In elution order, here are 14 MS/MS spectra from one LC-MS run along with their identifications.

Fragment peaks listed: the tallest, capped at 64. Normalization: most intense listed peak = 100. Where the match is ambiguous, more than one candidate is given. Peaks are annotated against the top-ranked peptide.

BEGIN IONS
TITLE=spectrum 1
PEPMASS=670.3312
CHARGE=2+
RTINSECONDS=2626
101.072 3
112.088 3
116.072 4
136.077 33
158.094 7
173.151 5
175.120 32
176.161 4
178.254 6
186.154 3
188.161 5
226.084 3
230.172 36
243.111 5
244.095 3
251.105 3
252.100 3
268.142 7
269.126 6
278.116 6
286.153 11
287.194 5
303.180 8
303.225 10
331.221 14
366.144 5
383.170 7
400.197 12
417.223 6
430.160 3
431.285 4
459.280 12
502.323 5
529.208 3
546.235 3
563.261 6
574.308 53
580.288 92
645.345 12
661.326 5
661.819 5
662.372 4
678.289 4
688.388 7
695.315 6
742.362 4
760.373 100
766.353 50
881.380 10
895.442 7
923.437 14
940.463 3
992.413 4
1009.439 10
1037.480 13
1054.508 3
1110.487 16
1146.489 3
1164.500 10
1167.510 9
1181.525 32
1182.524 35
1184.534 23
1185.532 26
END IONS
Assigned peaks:
y1: 175.12
y2: 303.18
y3: 417.22
y4: 580.29
y5: 695.32
y6: 766.35
y7: 881.38
y8: 1009.44
b1: 331.22
b2: 459.28
b3: 574.31
b4: 645.35
b5: 760.37
b6: 923.44
b7: 1037.48
y1-NH3: 158.09
y2-NH3: 286.15
y3-NH3: 400.20
y4-NH3: 563.26
y5-NH3: 678.29
y8-NH3: 992.41
b5-H2O: 742.36
a1: 303.23
a2: 431.29
a6: 895.44
p-H2O++: 661.33
p-NH3++: 661.82
int(NQ): 243.11
int(QD): 244.10
int(YN): 278.12
int(QDAD): 430.16
Imm-Q: 101.07
Imm-R-NH3: 112.09
Imm-Y: 136.08
intact tag: 230.17
Proposed peptide: [TMT6plex]-TQDADYNQR [0.99]
Protein match: FMN-binding domain protein (Dhaf_3775, B8FRN1) | Protein positions: 85-93 | Measured neutral mass: 1338.648 Da

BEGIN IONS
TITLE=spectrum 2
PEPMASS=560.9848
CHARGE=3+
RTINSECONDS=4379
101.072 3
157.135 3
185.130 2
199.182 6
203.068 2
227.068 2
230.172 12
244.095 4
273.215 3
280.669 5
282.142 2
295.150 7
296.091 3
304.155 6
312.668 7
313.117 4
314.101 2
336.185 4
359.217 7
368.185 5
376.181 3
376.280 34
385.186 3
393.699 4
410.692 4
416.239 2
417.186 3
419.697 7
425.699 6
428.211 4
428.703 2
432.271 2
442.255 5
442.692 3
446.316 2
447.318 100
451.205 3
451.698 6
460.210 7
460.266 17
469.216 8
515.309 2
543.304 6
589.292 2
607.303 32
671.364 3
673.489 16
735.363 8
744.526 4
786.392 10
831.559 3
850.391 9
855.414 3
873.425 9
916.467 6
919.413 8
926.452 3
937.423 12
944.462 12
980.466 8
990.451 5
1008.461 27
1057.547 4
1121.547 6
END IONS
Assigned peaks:
y1: 376.28
y2: 447.32
y4: 673.49
y5: 744.53
y6: 831.56
b1: 359.22
b2: 460.27
b3: 607.30
b4: 735.36
b5: 850.39
b6: 937.42
b7: 1008.46
b8: 1121.55
b2-H2O: 442.26
b3-CH4SO: 543.30
b3-H2O: 589.29
b4-CH4SO: 671.36
b5-CH4SO: 786.39
b6-CH4SO: 873.43
b6-H2O: 919.41
b7-CH4SO: 944.46
b7-H2O: 990.45
b8-CH4SO: 1057.55
a2: 432.27
a7: 980.47
int(AL-CO): 157.14
int(AL): 185.13
int(DS): 203.07
int(QD): 244.10
Imm-Q: 101.07
intact tag: 230.17
Proposed peptide: [TMT6plex]-ETM[Oxidation]QDSALIAK[TMT6plex] [0.99]
Protein match: Chaperone protein HtpG (htpG, Q24VT7) | Protein positions: 325-335 | Measured neutral mass: 1679.933 Da

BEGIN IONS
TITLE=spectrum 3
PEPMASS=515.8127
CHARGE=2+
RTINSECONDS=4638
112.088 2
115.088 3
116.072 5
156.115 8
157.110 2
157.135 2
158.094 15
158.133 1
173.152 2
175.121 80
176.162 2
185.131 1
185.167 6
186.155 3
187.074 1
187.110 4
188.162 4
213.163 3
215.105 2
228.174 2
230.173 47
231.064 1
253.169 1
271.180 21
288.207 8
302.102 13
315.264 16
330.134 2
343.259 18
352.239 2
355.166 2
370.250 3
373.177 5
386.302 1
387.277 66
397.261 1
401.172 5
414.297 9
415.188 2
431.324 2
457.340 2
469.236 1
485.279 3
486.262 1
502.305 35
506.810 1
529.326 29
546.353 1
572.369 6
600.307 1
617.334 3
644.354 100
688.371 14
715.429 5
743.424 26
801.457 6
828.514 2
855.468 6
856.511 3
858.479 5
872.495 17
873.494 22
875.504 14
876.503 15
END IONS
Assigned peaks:
y1: 175.12
y2: 288.21
y3: 387.28
y4: 502.31
y5: 617.33
y6: 688.37
b1: 343.26
b2: 414.30
b3: 529.33
b4: 644.35
b5: 743.42
b6: 856.51
y1-H2O: 157.11
y1-NH3: 158.09
y2-NH3: 271.18
y3-NH3: 370.25
y4-NH3: 485.28
y5-NH3: 600.31
a1: 315.26
a2: 386.30
a5: 715.43
a6: 828.51
p-H2O++: 506.81
int(VL-CO): 185.17
int(AD): 187.07
int(DV-CO): 187.11
int(VL): 213.16
int(DV): 215.11
int(DD): 231.06
int(ADD): 302.10
int(DDV): 330.13
int(ADDV): 401.17
Imm-R-NH3: 112.09
intact tag: 230.17
Proposed peptide: [TMT6plex]-IADDVLR [0.99]
Protein match: Cell division protein FtsZ (ftsZ, B8FT51) | Protein positions: 185-191 | Measured neutral mass: 1029.611 Da

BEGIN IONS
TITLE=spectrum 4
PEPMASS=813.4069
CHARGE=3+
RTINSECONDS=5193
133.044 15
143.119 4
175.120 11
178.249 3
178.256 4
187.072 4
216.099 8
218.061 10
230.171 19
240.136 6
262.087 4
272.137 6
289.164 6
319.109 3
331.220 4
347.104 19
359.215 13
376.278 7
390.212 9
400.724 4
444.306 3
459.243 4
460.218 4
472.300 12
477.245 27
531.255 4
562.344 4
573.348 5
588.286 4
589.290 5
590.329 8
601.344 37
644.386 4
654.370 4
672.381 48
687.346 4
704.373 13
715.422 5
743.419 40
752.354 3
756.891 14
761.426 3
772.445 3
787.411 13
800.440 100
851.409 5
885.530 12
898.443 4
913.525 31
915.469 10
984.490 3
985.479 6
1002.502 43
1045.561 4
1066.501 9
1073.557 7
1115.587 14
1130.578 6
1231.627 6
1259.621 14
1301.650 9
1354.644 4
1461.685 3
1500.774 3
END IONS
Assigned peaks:
y1: 175.12
y2: 289.16
y3: 390.21
y4: 477.25
y5: 590.33
y6: 704.37
y7: 851.41
y9: 1066.50
b1: 359.22
b2: 472.30
b3: 601.34
b4: 672.38
b5: 743.42
b6: 800.44
b7: 913.53
b8: 1073.56
b9: 1130.58
b10: 1259.62
y2-NH3: 272.14
y4-NH3: 460.22
y6-NH3: 687.35
y7-CH4SO: 787.41
y8-CH4SO: 915.47
y9-CH4SO: 1002.50
y10-CH4SO: 1115.59
y12-CH4SO: 1301.65
y13-CH4SO: 1461.69
b4-H2O: 654.37
a1: 331.22
a2: 444.31
a3: 573.35
a4: 644.39
a5: 715.42
a6: 772.45
a7: 885.53
a8: 1045.56
a10: 1231.63
int(GE): 187.07
int(SQ): 216.10
int(C[Carbamidomethyl]G): 218.06
int(M[Oxidation]N): 262.09
int(C[Carbamidomethyl]GE): 347.10
Imm-C(cam): 133.04
intact tag: 230.17
Proposed peptide: [TMT6plex]-ELEAAGLC[Carbamidomethyl]GEISQM[Oxidation]NLSTNR [0.99]
Protein match: dTDP-4-dehydrorhamnose 3,5-epimerase (Dhaf_4171, B8FTT7) | Protein positions: 34-53 | Measured neutral mass: 2437.199 Da

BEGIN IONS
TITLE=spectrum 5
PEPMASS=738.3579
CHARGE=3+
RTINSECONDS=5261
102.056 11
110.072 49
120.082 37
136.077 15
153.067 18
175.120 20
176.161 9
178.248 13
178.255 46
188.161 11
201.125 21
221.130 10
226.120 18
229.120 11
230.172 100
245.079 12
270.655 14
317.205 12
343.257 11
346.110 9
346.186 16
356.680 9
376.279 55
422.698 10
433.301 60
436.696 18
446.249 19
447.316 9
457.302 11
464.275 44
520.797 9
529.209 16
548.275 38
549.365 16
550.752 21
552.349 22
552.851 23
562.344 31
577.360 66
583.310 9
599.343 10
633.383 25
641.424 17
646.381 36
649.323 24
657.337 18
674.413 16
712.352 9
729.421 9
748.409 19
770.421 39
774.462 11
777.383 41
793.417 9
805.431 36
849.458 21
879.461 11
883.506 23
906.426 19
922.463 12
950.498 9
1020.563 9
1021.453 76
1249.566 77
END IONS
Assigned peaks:
y1: 175.12
y7: 879.46
y8: 950.50
b2: 446.25
b3: 583.31
b4: 712.35
b4++: 356.68
b5++: 436.70
b7++: 550.75
Imm-E: 102.06
Imm-H: 110.07
Imm-Y: 136.08
intact tag: 230.17
Proposed peptide: [TMT6plex]-TDHEC[Carbamidomethyl]IDYAYALEEVR [0.90]
Protein match: Adenine deaminase (ade, B8FPU4) | Protein positions: 217-232 | Measured neutral mass: 2212.052 Da

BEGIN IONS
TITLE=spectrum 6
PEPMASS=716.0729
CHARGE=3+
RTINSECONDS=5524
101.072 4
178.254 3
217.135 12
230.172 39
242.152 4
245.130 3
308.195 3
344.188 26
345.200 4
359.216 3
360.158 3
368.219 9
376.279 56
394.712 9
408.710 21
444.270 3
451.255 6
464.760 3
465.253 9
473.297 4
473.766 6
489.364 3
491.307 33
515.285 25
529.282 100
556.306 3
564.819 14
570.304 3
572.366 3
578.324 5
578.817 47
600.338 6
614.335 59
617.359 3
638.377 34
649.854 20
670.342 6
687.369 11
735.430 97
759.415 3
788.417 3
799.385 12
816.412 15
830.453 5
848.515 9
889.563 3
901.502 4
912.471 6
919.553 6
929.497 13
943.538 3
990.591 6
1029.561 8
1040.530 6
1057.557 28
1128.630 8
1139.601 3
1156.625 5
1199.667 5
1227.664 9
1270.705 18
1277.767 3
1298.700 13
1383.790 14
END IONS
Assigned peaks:
y1: 376.28
y2: 491.31
y3: 638.38
y4: 735.43
y4++: 368.22
y5: 848.52
y6: 919.55
y7: 990.59
b1: 359.22
b4: 687.37
b4++: 344.19
b5: 816.41
b5++: 408.71
b6: 929.50
b6++: 465.25
b7: 1057.56
b7++: 529.28
b8: 1156.63
b8++: 578.82
b9: 1227.66
b9++: 614.34
b10: 1298.70
b10++: 649.85
y2-H2O: 473.30
b4-NH3: 670.34
b5-NH3: 799.39
b6-NH3: 912.47
b7-NH3: 1040.53
b8-NH3: 1139.60
b8-NH3++: 570.30
a5: 788.42
a6: 901.50
a7: 1029.56
a8: 1128.63
a9: 1199.67
a10: 1270.71
int(PF-CO): 217.14
int(IQ): 242.15
int(PF): 245.13
int(PFD): 360.16
Imm-Q: 101.07
intact tag: 230.17
Proposed peptide: [TMT6plex]-ERGDEIQVAALPFDK[TMT6plex] [0.99]
Protein match: Flagellar M-ring protein (Dhaf_4150, B8FTR6) | Protein positions: 395-409 | Measured neutral mass: 2145.197 Da

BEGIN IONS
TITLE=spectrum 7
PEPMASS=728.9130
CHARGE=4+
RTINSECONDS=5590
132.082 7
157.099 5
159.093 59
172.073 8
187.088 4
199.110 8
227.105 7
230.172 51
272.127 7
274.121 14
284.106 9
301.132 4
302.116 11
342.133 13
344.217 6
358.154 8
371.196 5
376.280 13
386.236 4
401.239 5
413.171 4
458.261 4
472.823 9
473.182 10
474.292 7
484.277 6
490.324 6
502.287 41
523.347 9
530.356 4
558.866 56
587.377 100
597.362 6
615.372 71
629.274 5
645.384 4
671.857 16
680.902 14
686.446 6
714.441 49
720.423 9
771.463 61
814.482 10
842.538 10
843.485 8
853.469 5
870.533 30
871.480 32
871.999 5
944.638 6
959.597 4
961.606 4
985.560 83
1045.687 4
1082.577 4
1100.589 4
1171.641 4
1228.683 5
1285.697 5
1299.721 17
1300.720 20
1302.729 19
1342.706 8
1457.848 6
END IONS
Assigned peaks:
y1: 376.28
y2: 490.32
y3: 587.38
y4: 944.64
y4++: 472.82
y5: 1045.69
y5++: 523.35
y6++: 558.87
y8++: 680.90
y9: 1457.85
y11++: 814.48
b1: 344.22
b2: 401.24
b3: 502.29
b4: 615.37
b5: 714.44
b6: 771.46
b7: 870.53
b8: 985.56
b9: 1171.64
b10: 1285.70
b11: 1342.71
y9-H2O++: 720.42
b3-H2O: 484.28
b4-H2O: 597.36
a3: 474.29
a5: 686.45
a7: 842.54
int(VG): 157.10
int(NG): 172.07
int(PE-CO): 199.11
int(PE): 227.11
int(GVD): 272.13
int(DW-CO): 274.12
int(WN): 301.13
int(DW): 302.12
int(PED): 342.13
int(WNG): 358.15
int(VGVD): 371.20
int(PEDA): 413.17
int(DWNG): 473.18
int(ATK[TMT6plex]): 530.36
int(DATK[TMT6plex]): 645.38
int(PEDATK[TMT6plex]): 871.48
Imm-W: 159.09
intact tag: 230.17
Proposed peptide: [TMT6plex]-NGTIVGVDWNGIPEDATK[TMT6plex]PNK[TMT6plex] [0.99]
Protein match: Major membrane immunogen, membrane-anchored lipoprotein (Dhaf_1503, B8FP30) | Protein positions: 322-342 | Measured neutral mass: 2911.623 Da

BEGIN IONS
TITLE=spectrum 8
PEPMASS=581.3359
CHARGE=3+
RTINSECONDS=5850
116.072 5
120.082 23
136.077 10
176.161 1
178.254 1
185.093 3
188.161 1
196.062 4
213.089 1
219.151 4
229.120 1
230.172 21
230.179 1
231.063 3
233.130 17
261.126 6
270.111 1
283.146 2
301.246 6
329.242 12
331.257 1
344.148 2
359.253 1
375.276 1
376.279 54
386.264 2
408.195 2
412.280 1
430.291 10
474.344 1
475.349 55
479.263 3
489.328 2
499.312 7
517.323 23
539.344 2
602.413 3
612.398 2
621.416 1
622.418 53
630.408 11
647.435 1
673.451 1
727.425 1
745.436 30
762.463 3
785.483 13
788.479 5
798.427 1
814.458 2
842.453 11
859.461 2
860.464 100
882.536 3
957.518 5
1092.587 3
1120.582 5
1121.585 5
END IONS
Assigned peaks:
y1: 376.28
y2: 475.35
y3: 622.42
y4: 785.48
y5: 882.54
b1: 329.24
b2: 430.29
b3: 517.32
b4: 630.41
b5: 745.44
b6: 860.46
b7: 957.52
b8: 1120.58
y1-NH3: 359.25
b2-H2O: 412.28
b3-H2O: 499.31
b4-H2O: 612.40
b5-H2O: 727.43
b6-H2O: 842.45
a1: 301.25
a3: 489.33
a4: 602.41
a8: 1092.59
int(DP-CO): 185.09
int(DP): 213.09
int(LD): 229.12
int(DD): 231.06
int(PY-CO): 233.13
int(PY): 261.13
int(LDD): 344.15
int(PYF): 408.20
Imm-F: 120.08
Imm-Y: 136.08
intact tag: 230.17
b8 isotope: 1121.59
Proposed peptide: [TMT6plex]-VTSLDDPYFVK[TMT6plex] [0.99]
Protein match: Alanine dehydrogenase (Dhaf_2068, B8FRW7) | Protein positions: 281-291 | Measured neutral mass: 1740.986 Da

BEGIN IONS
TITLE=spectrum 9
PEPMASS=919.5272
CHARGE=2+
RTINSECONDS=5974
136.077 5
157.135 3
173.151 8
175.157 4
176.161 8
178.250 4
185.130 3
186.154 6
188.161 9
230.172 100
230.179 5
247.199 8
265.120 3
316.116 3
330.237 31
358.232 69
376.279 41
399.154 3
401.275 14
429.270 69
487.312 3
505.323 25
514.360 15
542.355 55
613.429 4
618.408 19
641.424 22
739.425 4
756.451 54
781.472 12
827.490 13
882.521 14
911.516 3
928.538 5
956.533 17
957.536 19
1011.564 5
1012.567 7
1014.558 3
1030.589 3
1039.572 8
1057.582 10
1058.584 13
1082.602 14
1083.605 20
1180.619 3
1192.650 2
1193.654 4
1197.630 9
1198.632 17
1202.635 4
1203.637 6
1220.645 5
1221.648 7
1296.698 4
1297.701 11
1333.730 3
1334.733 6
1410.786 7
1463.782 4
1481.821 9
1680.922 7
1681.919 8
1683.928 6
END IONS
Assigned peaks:
y1: 376.28
y2: 505.32
y3: 618.41
y4: 781.47
y5: 882.52
y6: 1011.56
y7: 1082.60
y8: 1197.63
y9: 1296.70
b1: 358.23
b2: 429.27
b3: 542.36
b4: 641.42
b5: 756.45
b6: 827.49
b7: 956.53
b8: 1057.58
b9: 1220.65
b10: 1333.73
y2-H2O: 487.31
y11-NH3: 1463.78
b5-NH3: 739.43
b8-H2O: 1039.57
b9-H2O: 1202.64
a1: 330.24
a2: 401.28
a3: 514.36
a4: 613.43
a7: 928.54
a9: 1192.65
int(AL-CO): 157.14
int(AL): 185.13
int(TY): 265.12
int(DAE): 316.12
Imm-Y: 136.08
intact tag: 230.17
b7 isotope: 957.54
b8 isotope: 1058.58
b9 isotope: 1221.65
Proposed peptide: [TMT6plex]-QALVDAETYLEK[TMT6plex] [0.99]
Protein match: Amidohydrolase (Dhaf_1389, B8G2C7) | Protein positions: 183-194 | Measured neutral mass: 1837.040 Da

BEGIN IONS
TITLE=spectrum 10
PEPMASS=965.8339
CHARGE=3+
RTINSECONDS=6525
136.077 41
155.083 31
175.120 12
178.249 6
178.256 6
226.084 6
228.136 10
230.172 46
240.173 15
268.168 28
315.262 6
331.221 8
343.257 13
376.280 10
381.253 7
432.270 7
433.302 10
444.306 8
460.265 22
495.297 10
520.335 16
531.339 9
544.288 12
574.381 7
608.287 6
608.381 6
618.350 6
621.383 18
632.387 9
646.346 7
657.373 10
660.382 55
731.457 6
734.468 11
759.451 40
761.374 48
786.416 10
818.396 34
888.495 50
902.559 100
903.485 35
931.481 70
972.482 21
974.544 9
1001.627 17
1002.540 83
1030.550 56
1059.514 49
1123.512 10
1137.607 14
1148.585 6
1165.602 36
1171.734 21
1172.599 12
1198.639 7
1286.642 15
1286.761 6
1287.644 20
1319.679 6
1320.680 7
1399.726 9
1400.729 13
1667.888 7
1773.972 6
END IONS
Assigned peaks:
y1: 175.12
y5: 608.29
y10: 1123.51
b1: 343.26
b2: 444.31
b3: 531.34
b4: 660.38
b5: 759.45
b6: 888.50
b7: 1002.54
b8: 1165.60
b10: 1319.68
y5-CH4SO: 544.29
y6-CH4SO: 657.37
y7-CH4SO: 786.42
y9-CH4SO: 972.48
y10-CH4SO: 1059.51
y11-CH4SO: 1172.60
y12-CH4SO: 1286.64
y13-CH4SO: 1399.73
b8-NH3: 1148.59
a1: 315.26
a4: 632.39
a5: 731.46
a7: 974.54
a8: 1137.61
int(PGI): 268.17
int(PGIL): 381.25
int(PGILN): 495.30
int(PGILNI): 608.38
Imm-Y: 136.08
intact tag: 230.17
y12-CH4SO isotope: 1287.64
b10 isotope: 1320.68
y13-CH4SO isotope: 1400.73
Proposed peptide: [TMT6plex]-ITSEVENYPGILNISGEELSQAM[Oxidation]R [0.99]
Protein match: Alkyl hydroperoxide reductase F subunit (Dhaf_0477, B8FTZ5) | Protein positions: 44-67 | Measured neutral mass: 2894.480 Da

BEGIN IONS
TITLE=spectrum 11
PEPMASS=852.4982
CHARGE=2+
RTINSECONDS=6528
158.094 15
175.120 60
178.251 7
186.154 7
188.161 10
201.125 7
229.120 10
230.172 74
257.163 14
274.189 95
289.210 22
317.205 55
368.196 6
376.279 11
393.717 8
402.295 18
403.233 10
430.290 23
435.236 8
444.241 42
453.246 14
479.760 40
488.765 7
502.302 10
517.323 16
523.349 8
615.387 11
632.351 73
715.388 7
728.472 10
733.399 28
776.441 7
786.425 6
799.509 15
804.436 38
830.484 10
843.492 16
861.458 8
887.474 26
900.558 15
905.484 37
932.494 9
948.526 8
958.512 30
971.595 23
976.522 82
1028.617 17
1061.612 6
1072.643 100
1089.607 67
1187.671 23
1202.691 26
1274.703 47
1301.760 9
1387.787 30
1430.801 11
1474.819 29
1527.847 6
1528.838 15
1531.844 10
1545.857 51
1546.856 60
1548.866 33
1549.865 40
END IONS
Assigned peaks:
y1: 175.12
y2: 274.19
y3: 403.23
y4: 502.30
y5: 615.39
y6: 728.47
y7: 799.51
y8: 900.56
y9: 971.60
y10: 1072.64
y11: 1187.67
y12: 1274.70
y13: 1387.79
b1: 317.21
b2: 430.29
b3: 517.32
b4: 632.35
b5: 733.40
b6: 804.44
b7: 905.48
b8: 976.52
b9: 1089.61
b10: 1202.69
b11: 1301.76
b12: 1430.80
y1-NH3: 158.09
y2-NH3: 257.16
b5-H2O: 715.39
b6-H2O: 786.43
b7-H2O: 887.47
b8-H2O: 958.51
a1: 289.21
a2: 402.30
a6: 776.44
a8: 948.53
a9: 1061.61
p-H2O++: 843.49
int(LS): 201.13
int(VE): 229.12
intact tag: 230.17
Proposed peptide: [TMT6plex]-SLSDTATALLVEVR [0.99]
Protein match: D-lactate dehydrogenase (cytochrome) (Dhaf_3228, B8G1J4) | Protein positions: 353-366 | Measured neutral mass: 1702.982 Da

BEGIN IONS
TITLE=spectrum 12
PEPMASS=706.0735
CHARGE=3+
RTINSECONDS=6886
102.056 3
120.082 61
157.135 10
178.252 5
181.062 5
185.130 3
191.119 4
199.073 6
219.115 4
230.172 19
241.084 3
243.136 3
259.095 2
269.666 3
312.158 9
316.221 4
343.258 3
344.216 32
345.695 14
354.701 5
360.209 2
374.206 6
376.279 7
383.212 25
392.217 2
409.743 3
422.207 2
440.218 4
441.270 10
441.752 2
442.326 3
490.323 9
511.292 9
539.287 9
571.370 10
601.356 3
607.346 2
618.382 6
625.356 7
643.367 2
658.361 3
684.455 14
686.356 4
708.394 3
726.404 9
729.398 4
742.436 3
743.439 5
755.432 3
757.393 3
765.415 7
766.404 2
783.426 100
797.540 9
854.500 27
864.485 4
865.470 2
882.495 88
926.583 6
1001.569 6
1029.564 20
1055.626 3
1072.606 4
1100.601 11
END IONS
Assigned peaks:
y1: 376.28
y2: 490.32
y3: 618.38
b1: 343.26
b2: 442.33
b3: 571.37
b4: 684.46
b5: 797.54
b6: 926.58
b7: 1055.63
y3-NH3: 601.36
Imm-E: 102.06
intact tag: 230.17
Proposed peptide: [TMT6plex]-IVELLEEESNLQNK[TMT6plex] [0.90]
Protein match: ABC transporter related (Dhaf_2245, B8FSR5) | Protein positions: 313-326 | Measured neutral mass: 2115.199 Da

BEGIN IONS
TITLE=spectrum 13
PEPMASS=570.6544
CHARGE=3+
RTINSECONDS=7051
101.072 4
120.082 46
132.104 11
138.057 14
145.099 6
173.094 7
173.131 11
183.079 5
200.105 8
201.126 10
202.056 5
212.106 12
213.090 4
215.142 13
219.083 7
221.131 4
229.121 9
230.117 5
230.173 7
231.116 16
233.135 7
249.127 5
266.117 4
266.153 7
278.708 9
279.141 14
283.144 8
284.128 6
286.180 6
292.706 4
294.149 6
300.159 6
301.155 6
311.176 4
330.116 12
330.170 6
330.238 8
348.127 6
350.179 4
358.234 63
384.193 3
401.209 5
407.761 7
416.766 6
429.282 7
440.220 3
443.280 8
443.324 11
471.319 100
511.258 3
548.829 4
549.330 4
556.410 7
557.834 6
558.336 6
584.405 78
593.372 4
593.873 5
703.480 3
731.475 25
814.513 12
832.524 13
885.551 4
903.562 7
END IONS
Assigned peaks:
y1: 132.10
y2: 279.14
y3: 350.18
b1: 358.23
b2: 471.32
b3: 584.41
b4: 731.48
b5: 832.52
b6: 903.56
y2-CH4SO: 215.14
y3-CH4SO: 286.18
b5-H2O: 814.51
b6-H2O: 885.55
a1: 330.24
a2: 443.32
a3: 556.41
a4: 703.48
int(TA-CO): 145.10
int(TA): 173.09
int(TV-CO): 173.13
int(AQ): 200.11
int(TV): 201.13
int(QT-H2O): 212.11
int(AM[Oxidation]): 219.08
int(FT-CO): 221.13
int(VE): 229.12
int(QT): 230.12
int(FT-H2O): 231.12
int(FT): 249.13
int(TAQ-H2O): 283.14
int(VEA): 300.16
int(TAQ): 301.16
int(EAM[Oxidation]-H2O): 330.12
int(TVE): 330.17
int(EAM[Oxidation]): 348.13
int(TVEA): 401.21
Imm-Q: 101.07
Imm-F: 120.08
intact tag: 230.17
Proposed peptide: [TMT6plex]-QLIFTAQTVEAM[Oxidation]I [0.99]
Protein match: Pyridoxamine 5'-phosphate oxidase-related FMN-binding (Dhaf_0013, B8FXX7) | Protein positions: 89-101 | Measured neutral mass: 1708.941 Da

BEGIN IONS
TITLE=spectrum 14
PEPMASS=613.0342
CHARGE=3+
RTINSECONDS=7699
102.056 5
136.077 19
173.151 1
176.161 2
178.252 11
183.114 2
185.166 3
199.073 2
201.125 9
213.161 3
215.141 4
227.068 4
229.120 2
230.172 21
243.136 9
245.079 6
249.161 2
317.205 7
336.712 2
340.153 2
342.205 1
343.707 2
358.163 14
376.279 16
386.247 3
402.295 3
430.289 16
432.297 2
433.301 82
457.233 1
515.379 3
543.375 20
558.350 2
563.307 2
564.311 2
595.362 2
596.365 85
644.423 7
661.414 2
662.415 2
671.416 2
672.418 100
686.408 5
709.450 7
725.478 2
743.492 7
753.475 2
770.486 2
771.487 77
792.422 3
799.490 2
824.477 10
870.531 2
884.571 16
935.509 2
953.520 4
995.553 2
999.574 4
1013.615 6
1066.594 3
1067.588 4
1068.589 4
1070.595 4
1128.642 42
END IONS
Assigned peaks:
y1: 376.28
y2: 433.30
y3: 596.37
y4: 709.45
y5: 824.48
y6: 953.52
b1: 317.21
b2: 430.29
b3: 543.38
b4: 672.42
b5: 771.49
b6: 884.57
b7: 1013.62
b8: 1128.64
y6-H2O: 935.51
b5-H2O: 753.48
a2: 402.30
a3: 515.38
a4: 644.42
a5: 743.49
int(VL-CO): 185.17
int(EV-CO): 201.13
int(VL): 213.16
int(LE-CO): 215.14
int(ED-H2O): 227.07
int(EV): 229.12
int(LE): 243.14
int(ED): 245.08
int(LED-H2O): 340.15
int(LEV): 342.21
int(LED): 358.16
int(VLED): 457.23
Imm-E: 102.06
Imm-Y: 136.08
intact tag: 230.17
Proposed peptide: [TMT6plex]-SLLEVLEDIYGK[TMT6plex] [0.99]
Protein match: Phosphoglucomutase (Dhaf_2815, B8FXC0) | Protein positions: 439-450 | Measured neutral mass: 1836.081 Da

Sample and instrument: Biological source: Desulfitobacterium hafniense DCB-2. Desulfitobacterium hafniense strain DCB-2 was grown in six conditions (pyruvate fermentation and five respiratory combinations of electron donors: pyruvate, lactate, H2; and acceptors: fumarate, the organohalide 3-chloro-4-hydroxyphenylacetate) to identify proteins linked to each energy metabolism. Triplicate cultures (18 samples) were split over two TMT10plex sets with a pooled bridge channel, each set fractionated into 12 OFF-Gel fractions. The sample: strain: DCB-2; material: cells; extract: OFF-Gel peptide fraction; fraction: 01. The proteins were cleaved with trypsin. The instrument was Orbitrap Fusion Lumos, and the fragmentation method was HCD.